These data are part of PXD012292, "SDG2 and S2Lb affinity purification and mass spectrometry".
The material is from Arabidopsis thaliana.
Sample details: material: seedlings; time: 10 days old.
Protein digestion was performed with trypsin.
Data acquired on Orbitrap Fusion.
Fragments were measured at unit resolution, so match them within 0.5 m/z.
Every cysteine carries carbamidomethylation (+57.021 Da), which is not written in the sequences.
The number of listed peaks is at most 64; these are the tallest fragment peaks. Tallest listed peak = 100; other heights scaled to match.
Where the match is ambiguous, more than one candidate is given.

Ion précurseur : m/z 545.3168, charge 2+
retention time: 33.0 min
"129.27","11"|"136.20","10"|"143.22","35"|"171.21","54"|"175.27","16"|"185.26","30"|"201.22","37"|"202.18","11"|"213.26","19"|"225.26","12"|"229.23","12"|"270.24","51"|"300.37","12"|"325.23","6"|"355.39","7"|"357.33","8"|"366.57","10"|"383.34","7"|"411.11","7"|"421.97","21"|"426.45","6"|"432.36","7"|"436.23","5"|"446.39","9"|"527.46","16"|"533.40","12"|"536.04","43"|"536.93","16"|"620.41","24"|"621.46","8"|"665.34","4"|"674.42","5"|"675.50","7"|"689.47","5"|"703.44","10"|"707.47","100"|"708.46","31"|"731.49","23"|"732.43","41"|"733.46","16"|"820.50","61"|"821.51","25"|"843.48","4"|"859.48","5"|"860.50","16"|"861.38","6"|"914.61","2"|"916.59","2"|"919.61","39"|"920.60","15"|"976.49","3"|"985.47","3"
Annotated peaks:
m/z 175.27: y1
m/z 446.39: y4
m/z 533.40: y5
m/z 620.41: y6
m/z 707.47: y7
m/z 820.50: y8
m/z 411.11: y8^2
m/z 919.61: y9
m/z 171.21: b2
m/z 270.24: b3
m/z 383.34: b4
m/z 731.49: b8
m/z 229.23: y2-NH3
m/z 689.47: y7-H2O
m/z 143.22: a2
m/z 355.39: a4
m/z 703.44: a8
m/z 536.04: p-H2O^2
m/z 621.46: y6 iso1
m/z 708.46: y7 iso1
m/z 821.51: y8 iso1
m/z 920.60: y9 iso1
Call: AVVISSSSLAR
Match confidence: confident, 99%
Modified residues: none | Elemental formula: C46H84N14O16 | Calculated monoisotopic mass: 1088.6190 Da | Precursor error: +0.1 ppm | Precursor neutral mass: 1088.619 Da